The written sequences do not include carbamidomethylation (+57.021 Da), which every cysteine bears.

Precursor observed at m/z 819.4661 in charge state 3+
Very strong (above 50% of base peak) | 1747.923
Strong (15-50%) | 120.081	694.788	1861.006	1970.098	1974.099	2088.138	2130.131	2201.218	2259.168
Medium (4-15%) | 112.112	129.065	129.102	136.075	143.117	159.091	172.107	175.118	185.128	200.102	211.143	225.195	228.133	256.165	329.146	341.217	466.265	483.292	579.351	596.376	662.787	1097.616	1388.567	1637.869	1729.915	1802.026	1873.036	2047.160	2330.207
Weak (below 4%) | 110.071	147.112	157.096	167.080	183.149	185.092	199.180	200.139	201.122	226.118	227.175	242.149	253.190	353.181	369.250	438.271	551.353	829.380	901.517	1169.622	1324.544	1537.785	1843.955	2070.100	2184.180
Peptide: AAILNLLPITSYPRPQVTWFR - 0.90
Modifications: none
Formula: C117H182N30O28
Monoisotopic mass: 2455.3740 Da
Precursor error: +1.0 ppm
Protein match: Protein sidekick-1 (SDK1, Q7Z5N4)
Species: Homo sapiens
Precursor neutral mass: 2455.376 Da
Residues the ladder does not order: A1-I3, P8-I9, T10-F20
Fragment annotation: 120.081 = imm. F, 136.075 = imm. Y, 159.091 = imm. W, 175.118 = y(1), 183.149 = int(LP-CO), 185.128 = int(AI), 199.180 = int(IL-CO), 200.139 = int(LN-CO), 201.122 = int(VT), 211.143 = int(LP), 226.118 = int(PQ), 227.175 = int(IL), 228.133 = int(LN), 256.165 = b(3), 341.217 = int(ILN), 369.250 = b(4), 438.271 = int(NLLP), 466.265 = b(5)-NH3, 483.292 = b(5), 579.351 = b(6)-NH3, 596.376 = b(6), 1169.622 = y(9)-NH3, 1537.785 = y(12), 1729.915 = y(14)-H2O, 1747.923 = y(14), 1861.006 = y(15), 1974.099 = y(16), 2088.138 = y(17), 2184.180 = y(18)-NH3, 2201.218 = y(18)

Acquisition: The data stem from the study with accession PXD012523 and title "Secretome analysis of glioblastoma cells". The sample was prepared from Homo sapiens. The study asks which proteins glioblastoma cells secrete under hypoxia in a PERK-dependent way. Conditioned serum-free media from LN308 cells were collected after 72 h under hypoxia or normoxia, with or without the PERK inhibitor GSK2606414, and analysed by label-free shotgun proteomics. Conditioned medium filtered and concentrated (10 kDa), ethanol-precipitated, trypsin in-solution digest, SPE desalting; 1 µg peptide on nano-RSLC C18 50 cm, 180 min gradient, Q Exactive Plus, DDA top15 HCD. Sample conditions: strain: LN308 glioblastoma cell line; material: conditioned medium (secretome); medium: serum-free DMEM; extract: ethanol-precipitated proteins, tryptic digest. Enzyme used for proteolysis: trypsin.